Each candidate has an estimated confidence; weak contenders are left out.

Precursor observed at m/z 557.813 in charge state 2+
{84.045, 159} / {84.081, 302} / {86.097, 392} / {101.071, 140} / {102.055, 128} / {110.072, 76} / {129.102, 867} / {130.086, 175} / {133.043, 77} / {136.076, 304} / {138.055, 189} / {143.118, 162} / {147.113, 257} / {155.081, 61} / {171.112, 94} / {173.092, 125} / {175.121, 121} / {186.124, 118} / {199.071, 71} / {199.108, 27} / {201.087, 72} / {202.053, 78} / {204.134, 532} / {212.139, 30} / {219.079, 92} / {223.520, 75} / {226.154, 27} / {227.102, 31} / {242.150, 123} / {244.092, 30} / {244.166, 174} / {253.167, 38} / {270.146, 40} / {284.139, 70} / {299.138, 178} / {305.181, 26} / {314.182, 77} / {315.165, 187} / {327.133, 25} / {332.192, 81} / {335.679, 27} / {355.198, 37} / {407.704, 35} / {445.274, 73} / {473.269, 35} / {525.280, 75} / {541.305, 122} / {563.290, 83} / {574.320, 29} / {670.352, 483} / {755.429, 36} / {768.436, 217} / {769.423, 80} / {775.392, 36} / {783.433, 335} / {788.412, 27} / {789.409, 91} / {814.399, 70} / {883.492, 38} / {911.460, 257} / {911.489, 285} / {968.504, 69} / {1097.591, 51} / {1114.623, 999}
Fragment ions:
- Imm-E-H2O, 84.05
- Imm-K-NH3, 84.08
- Imm-L/I, 86.10
- Imm-Q, 101.07
- Imm-E, 102.06
- y(1)-H2O, 129.10
- y(1)-NH3, 130.09
- a(1), 143.12
- y(1), 147.11
- b(1), 171.11
- y(2)-H2O, 186.12
- y(2), 204.13
- y(3)-H2O, 314.18
- y(3)-NH3, 315.17
- y(3), 332.19
- b(5)(2+), 335.68
- y(4), 445.27
- b(4), 541.31
- y(5), 574.32
- b(5), 670.35
- b(6), 783.43
- y(7), 788.41
- a(7), 883.49
- b(7), 911.49
- b(8), 968.50
- precursor, 1114.62
Call: [Carbamidomethyl]-LRVDEIQGK
Match confidence: strong
Modified residues: carbamidomethylation on the N-terminus
Chemical formula: C47H83N15O16
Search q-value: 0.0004
From protein: Small ribosomal subunit protein eS1 (RPS1, A0A2J8EEL9)
Taxon: Verticillium dahliae
Order taken from the database: V3-D4

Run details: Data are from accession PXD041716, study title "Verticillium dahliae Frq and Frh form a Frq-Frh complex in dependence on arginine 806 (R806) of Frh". Source species: Verticillium dahliae JR2. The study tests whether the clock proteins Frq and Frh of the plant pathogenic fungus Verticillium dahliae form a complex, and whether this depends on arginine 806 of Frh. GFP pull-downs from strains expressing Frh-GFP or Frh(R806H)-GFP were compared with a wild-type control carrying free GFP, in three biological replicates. Sample details: strain: JR2; material: mycelium; medium: simulated xylem medium; time: 2 days; extract: GFP pull-down eluate. The peptides come from proteins digested with trypsin. Acquired on Q Exactive HF. Where isotope peaks gave a fragment's charge, it was converted to its singly charged m/z.